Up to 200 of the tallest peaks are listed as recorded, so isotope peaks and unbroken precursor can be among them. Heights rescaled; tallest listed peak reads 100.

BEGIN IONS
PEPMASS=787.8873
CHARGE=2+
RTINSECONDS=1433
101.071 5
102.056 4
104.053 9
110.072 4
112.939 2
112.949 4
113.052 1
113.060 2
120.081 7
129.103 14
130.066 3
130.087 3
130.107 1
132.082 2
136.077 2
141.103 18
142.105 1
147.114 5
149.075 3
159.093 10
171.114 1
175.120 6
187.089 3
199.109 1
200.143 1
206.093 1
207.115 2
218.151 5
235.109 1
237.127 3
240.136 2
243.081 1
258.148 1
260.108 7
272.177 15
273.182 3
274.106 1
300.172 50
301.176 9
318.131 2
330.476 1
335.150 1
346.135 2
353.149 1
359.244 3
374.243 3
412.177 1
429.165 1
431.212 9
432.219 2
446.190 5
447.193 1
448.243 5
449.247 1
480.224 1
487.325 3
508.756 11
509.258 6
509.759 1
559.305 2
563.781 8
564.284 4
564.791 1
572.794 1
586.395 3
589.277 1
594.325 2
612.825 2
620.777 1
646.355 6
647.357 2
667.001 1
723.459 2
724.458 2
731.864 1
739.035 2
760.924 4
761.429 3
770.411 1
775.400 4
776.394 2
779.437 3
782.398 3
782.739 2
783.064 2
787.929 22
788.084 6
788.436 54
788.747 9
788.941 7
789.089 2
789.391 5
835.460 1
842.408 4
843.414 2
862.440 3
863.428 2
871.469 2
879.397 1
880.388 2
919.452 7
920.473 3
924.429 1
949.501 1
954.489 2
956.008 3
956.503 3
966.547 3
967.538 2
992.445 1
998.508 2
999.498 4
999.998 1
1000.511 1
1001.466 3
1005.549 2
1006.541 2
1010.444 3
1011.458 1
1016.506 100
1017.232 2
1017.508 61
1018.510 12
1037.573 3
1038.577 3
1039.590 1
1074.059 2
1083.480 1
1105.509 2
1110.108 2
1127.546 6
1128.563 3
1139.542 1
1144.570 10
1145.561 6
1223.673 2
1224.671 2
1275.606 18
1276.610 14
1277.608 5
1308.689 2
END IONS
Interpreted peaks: 175.120 [y1], 359.244 [y3], 646.355 [y6], 775.400 [y7], 919.452 [y9], 1016.506 [y10], 508.756 [y10^2], 1144.570 [y11], 1275.606 [y12], 300.172 [b2], 431.212 [b3], 1127.546 [y11-17], 563.781 [y11-18^2], 272.177 [a2], 260.108 [int MQ], 274.106 [int GSE], 318.131 [int WM], 446.190 [int WMQ], 101.071 [immonium Q], 102.056 [immonium E], 104.053 [immonium M], 159.093 [immonium W], 273.182 [a2 M+1], 301.176 [b2 M+1], 432.219 [b3 M+1], 447.193 [int WMQ M+1], 509.258 [y10^2 M+1], 509.759 [y10^2 M+2], 564.284 [y11-18^2 M+1], 564.791 [y11-18^2 M+2], 647.357 [y6 M+1], 1017.508 [y10 M+1], 1018.510 [y10 M+2], 1276.610 [y12 M+1], 1277.608 [y12 M+2]
Putative IDs: {"IWMQPGSESAEAIR": "99%"}
Mods: none | Calculated mass: 1573.7559 Da | Share of listed intensity explained: 54% | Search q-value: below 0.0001 | From protein: CoA binding domain protein (DEACI_1961, A0A8S0Y2W5) | Location: 94-107 | Species: Acididesulfobacillus acetoxydans | Measured neutral mass: 1573.760 Da
Likely co-fragmented peptide: FSEKNESGMQWADQHVIGVAK, 3+, precursor 787.72. Ions: 147.114 [y1], 218.151 [y2], 235.109 [b2], 374.243 [y4], 487.325 [y5], 586.395 [y6], 723.459 [y7], 966.547 [y9], 1037.573 [y10]

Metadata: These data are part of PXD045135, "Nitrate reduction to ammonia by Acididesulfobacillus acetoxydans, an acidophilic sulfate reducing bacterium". Origin (species): Acididesulfobacillus acetoxydans. Sample details: strain: DSM 29876; material: cells; medium: anoxic basal medium with glycerol and yeast extract; time: mid-exponential phase; treatment: sulfate as electron acceptor (20 mM sulfate). The digesting enzyme was trypsin. Fragmentation: HCD; instrument: Orbitrap Exploris 480.